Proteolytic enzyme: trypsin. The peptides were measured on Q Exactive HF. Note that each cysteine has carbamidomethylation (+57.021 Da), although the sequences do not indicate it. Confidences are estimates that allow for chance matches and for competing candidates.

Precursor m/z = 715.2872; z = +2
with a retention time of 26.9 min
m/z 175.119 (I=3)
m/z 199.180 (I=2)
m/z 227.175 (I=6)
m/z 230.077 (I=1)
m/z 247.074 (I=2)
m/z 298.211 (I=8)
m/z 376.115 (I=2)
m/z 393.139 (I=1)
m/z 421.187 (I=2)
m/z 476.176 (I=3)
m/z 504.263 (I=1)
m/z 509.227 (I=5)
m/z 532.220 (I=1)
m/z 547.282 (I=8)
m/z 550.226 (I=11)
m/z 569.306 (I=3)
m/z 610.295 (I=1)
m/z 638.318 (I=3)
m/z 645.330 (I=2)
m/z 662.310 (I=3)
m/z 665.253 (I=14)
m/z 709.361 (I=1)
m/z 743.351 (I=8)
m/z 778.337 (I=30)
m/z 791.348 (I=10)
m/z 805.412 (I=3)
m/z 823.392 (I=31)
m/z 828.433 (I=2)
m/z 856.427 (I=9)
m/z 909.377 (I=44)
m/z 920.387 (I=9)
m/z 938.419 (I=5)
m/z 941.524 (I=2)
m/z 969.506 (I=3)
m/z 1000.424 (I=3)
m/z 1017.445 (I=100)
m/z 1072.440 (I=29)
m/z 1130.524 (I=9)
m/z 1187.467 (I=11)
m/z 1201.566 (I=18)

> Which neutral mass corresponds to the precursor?
Neutral mass: 1428.560 Da; formula: (m/z − 1.00728) × 2.

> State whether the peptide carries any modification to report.
The answer is no.

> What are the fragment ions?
{"175.119": "y1 +R", "421.187": "y3 +MD", "550.226": "y4 +E", "665.253": "y5 +D", "778.337": "y6 +L", "909.377": "y7 +M", "1072.440": "y8 +Y", "1187.467": "y9 +D", "532.220": "y4-H2O", "376.115": "int(DEM)", "393.139": "int(NDY)"}

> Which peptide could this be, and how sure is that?
#1 GANDYMLDEMDR (prob. 99%)

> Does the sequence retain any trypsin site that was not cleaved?
It has none.

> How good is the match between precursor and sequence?
Calculated m/z: 715.2898; error: -3.6 ppm.

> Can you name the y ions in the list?
y1, y3, y4, y5, y6, y7, y8 and y9.